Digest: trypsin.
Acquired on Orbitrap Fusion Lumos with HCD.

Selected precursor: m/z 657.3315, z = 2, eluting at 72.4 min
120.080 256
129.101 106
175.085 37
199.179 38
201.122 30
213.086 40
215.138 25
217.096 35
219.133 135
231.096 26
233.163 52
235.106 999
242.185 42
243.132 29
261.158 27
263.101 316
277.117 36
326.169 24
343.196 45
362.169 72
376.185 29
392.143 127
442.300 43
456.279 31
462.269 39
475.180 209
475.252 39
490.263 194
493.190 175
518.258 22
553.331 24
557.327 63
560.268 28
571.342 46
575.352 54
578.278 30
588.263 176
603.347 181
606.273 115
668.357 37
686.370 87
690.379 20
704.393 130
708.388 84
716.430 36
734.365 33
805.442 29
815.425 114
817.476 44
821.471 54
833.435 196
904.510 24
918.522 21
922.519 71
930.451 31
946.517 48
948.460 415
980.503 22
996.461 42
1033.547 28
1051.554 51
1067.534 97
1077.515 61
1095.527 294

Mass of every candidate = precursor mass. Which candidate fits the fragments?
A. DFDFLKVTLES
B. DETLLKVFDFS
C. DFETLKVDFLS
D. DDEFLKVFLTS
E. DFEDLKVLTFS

Answer: C

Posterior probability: 99%
Matched peaks: imm(F) at 120.080; y2-H2O at 201.122; int. ET-H2O at 213.086; int. TL at 215.138; y2 at 219.133; int. ET at 231.096; int. FL-CO at 233.163; a2 at 235.106; int. LK at 242.185; int. FL at 261.158; b2 at 263.101; int. FE at 277.117; int. KVD at 343.196; int. VDF at 362.169; int. DFL at 376.185; b3 at 392.143; int. TLKV at 442.300; int. LKVD at 456.279; b4-H2O at 475.180; int. VDFL at 475.252; int. KVDF at 490.263; b4 at 493.190; a5 at 578.278; b5-H2O at 588.263; b5 at 606.273; y6-H2O at 690.379; y6 at 708.388; b6 at 734.365; a7 at 805.442; b7-H2O at 815.425; y7 at 821.471; b7 at 833.435; y8-H2O at 904.510; y8 at 922.519; b8-H2O at 930.451; b8 at 948.460; y9-H2O at 1033.547; y9 at 1051.554; a9 at 1067.534; b9-H2O at 1077.515; b9 at 1095.527